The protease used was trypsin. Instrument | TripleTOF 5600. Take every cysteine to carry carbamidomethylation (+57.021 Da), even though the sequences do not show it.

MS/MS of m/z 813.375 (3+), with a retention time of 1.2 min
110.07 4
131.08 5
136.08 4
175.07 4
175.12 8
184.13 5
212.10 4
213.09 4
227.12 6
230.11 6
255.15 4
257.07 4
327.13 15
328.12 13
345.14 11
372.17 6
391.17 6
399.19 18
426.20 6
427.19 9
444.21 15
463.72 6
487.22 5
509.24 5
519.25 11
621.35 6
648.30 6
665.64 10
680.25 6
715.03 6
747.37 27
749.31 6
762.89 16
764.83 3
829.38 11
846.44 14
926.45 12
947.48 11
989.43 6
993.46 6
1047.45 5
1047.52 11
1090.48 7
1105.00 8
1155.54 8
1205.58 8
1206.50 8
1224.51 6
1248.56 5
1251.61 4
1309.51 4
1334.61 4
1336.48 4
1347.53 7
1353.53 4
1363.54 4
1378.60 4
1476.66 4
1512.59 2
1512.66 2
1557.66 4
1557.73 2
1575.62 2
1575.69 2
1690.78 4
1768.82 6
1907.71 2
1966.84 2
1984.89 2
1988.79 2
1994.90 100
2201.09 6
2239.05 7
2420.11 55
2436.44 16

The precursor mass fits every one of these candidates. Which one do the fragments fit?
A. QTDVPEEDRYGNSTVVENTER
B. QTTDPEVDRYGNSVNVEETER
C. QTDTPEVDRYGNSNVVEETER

Choose A, QTDVPEEDRYGNSTVVENTER.

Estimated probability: 99%
Peaks accounted for: 136.08 imm(Y), 212.10 b2-H2O, 213.09 b2-NH3, 230.11 b2, 327.13 b3-H2O, 328.12 b3-NH3, 345.14 b3, 426.20 b4-H2O, 427.19 b4-NH3, 444.21 b4, 509.24 y9-NH3++, 519.25 y4, 648.30 y5, 747.37 y6, 762.89 y13++, 846.44 y7, 947.48 y8, 989.43 y17-NH3++, 1105.00 y19++, 1155.54 y20++, 1205.58 y11, 1768.82 y15, 1994.90 y17